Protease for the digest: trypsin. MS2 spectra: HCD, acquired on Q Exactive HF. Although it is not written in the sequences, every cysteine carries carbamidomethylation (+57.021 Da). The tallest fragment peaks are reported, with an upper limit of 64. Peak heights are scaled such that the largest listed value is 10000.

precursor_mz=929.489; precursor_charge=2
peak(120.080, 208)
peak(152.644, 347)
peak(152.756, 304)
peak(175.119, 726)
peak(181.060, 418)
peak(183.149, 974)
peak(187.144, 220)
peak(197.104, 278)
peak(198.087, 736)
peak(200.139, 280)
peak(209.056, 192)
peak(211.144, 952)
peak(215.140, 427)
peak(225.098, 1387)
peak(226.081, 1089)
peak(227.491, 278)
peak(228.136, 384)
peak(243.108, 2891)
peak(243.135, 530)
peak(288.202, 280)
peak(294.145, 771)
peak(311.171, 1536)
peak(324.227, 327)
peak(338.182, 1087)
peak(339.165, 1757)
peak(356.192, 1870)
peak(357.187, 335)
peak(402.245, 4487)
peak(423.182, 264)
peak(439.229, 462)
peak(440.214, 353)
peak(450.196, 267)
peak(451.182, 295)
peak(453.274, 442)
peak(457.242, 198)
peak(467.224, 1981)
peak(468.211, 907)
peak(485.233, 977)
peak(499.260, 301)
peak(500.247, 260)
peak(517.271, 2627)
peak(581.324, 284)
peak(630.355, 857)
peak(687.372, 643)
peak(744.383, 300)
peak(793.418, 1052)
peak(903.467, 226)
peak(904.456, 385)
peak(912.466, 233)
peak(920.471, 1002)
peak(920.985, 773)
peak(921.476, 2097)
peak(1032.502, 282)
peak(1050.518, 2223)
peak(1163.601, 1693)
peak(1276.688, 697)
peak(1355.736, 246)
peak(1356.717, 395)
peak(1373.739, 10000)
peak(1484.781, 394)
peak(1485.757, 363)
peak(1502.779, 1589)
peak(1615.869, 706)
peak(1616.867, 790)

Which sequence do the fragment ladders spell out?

The precursor appears at m/z 929.489 with charge 2+; its neutral mass is 1856.963 Da.

y-ion series, C-terminus onward, starting at 19.018 (water plus a proton):
y1 175.119: +156.101 = R
y2 288.202: +113.083 = L/I
y3 402.245: +114.043 = N
y4 517.271: +115.026 = tentatively D
y5 630.355: +113.084 = L/I
y6 793.418: +163.063 = Y
y7 921.476: +128.058 = Q
y8 1050.518: +129.042 = E
y9 1163.601: +113.083 = L/I
y10 1276.688: +113.087 = L/I
y11 1373.739: +97.051 = P
y12 1502.779: +129.040 = E
y13 1615.869: +113.090 = L/I
Last y -> MH+ (whole peptide): 242.10 = a gap (could be N + Q, in either order)

b series (read from the N-terminus; start 1.007, a proton):
b2 243.108: +242.101 = a gap (could be N + Q, in either order)
b3 356.192: +113.084 = L/I
b4 485.233: +129.041 = E

Combined: [242.101 Da]LEPLLEQYL[115.026 Da]NLR. These steps give only the mass of each gap. Leu and Ile weigh the same, so both are written L.

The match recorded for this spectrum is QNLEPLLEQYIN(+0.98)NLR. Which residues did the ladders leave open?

QN accounts for the 242.101 gap (calc. 242.102).
N(+0.98) accounts for the 115.026 gap (calc. 115.027).
Calculated mass 1856.963 Da; observed 1856.963 Da.

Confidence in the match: 0.98
Ions assigned: 175.119 is y1 | 183.149 is int PL-28 | 200.139 is int NL-28 | 211.144 is int PL | 215.140 is int LE-28 | 225.098 is b2-18 | 226.081 is b2-17 | 228.136 is int NL | 243.108 is b2 | 243.135 is int LE | 288.202 is y2 | 324.227 is int PLL | 338.182 is b3-18 | 339.165 is b3-17 | 356.192 is b3 | 402.245 is y3 | 457.242 is a4 | 467.224 is b4-18 | 468.211 is b4-17 | 485.233 is b4 | 499.260 is y4-18 | 500.247 is y4-17 | 517.271 is y4 | 581.324 is int PLLEQ | 630.355 is y5 | 687.372 is y11^2 | 793.418 is y6 | 904.456 is y7-17 | 921.476 is y7 | 1032.502 is y8-18 | 1050.518 is y8 | 1163.601 is y9 | 1276.688 is y10 | 1355.736 is y11-18 | 1356.717 is y11-17 | 1373.739 is y11 | 1484.781 is y12-18 | 1485.757 is y12-17 | 1502.779 is y12 | 1615.869 is y13 | 1616.867 is y13 M+1